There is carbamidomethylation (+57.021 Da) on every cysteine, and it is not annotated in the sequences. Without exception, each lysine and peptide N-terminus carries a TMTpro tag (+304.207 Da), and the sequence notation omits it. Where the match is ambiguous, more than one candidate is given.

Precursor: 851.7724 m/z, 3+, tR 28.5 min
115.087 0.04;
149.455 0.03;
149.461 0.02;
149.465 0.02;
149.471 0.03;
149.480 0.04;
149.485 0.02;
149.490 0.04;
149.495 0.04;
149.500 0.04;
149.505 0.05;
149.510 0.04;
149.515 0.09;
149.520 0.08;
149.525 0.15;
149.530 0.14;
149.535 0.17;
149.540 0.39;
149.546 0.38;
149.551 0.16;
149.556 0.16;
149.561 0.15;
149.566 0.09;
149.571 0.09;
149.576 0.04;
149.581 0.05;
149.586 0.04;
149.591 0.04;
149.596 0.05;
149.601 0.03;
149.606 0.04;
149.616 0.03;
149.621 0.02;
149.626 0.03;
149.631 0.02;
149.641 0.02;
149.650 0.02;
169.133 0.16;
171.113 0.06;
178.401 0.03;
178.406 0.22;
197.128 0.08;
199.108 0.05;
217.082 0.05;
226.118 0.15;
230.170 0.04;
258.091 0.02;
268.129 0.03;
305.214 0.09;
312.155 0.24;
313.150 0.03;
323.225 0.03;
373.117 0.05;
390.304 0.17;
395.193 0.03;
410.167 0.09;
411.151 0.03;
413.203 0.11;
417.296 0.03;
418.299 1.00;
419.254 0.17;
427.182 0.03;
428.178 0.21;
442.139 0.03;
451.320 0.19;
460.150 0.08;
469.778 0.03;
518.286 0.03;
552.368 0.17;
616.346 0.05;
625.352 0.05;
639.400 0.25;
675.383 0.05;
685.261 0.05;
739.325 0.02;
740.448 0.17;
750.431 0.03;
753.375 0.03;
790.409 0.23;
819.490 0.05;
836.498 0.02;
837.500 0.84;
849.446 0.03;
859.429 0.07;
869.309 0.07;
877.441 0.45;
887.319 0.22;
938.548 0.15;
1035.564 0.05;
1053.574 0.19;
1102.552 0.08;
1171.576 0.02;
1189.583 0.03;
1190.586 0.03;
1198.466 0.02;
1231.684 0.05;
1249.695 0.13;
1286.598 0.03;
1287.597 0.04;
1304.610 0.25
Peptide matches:
  IPCDSPQSDPVDTPTSTK - 99%
Elemental formula: C96[13C]14H179N23[15N]4O39S
Calculated monoisotopic mass: 2552.2925 Da
Intensity explained: 63%
Backbone bonds with an ion: 14 of 17
Protein: Proliferation marker protein Ki-67 (MKI67, P46013)
Position in protein: 1249-1266
Observed mass: 2552.295 Da
Ion assignments:
| m/z | ion |
|---|---|
| 169.133 | internal PV-CO |
| 171.113 | internal TP-CO |
| 197.128 | internal PV |
| 199.108 | internal TP |
| 217.082 | internal DT |
| 226.118 | internal PQ |
| 258.091 | internal PC |
| 305.214 | intact tag |
| 312.155 | internal DPV |
| 313.150 | internal SPQ |
| 373.117 | internal PCD |
| 390.304 | a1 |
| 413.203 | internal PVDT |
| 418.299 | b1 |
| 419.254 | y5++ |
| 427.182 | internal DPVD |
| 428.178 | internal DSPQ |
| 451.320 | y1 |
| 460.150 | internal PCDS |
| 469.778 | y6++ |
| 518.286 | y7-H2O++ |
| 552.368 | y2 |
| 616.346 | y9-H2O++ |
| 625.352 | y9++ |
| 639.400 | y3 |
| 675.383 | b3 |
| 685.261 | internal PCDSPQ |
| 740.448 | y4 |
| 790.409 | b4 |
| 819.490 | y5-H2O |
| 837.500 | y5 |
| 849.446 | a5 |
| 859.429 | b5-H2O |
| 877.441 | b5 |
| 938.548 | y6 |
| 1035.564 | y7-H2O |
| 1053.574 | y7 |
| 1102.552 | b7 |
| 1171.576 | b8-H2O |
| 1189.583 | b8 |
| 1190.586 | b8 13C |
| 1231.684 | y9-H2O |
| 1249.695 | y9 |
| 1286.598 | b9-H2O |
| 1287.597 | b9-NH3 |
| 1304.610 | b9 |

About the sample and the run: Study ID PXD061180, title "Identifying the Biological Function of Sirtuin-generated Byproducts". Taxonomy: Homo sapiens. Sample conditions: strain: HCT116; material: cell lysate; extract: soluble fraction after 48-58 °C heat gradient; multiplexed treatments: water control, O-acetyl-ADP-ribose, ADP-ribose, nicotinamide, NAD, AMP (1 mM each). Digested with trypsin. The measurements used Orbitrap Fusion Lumos as the mass spectrometer and HCD for fragmentation.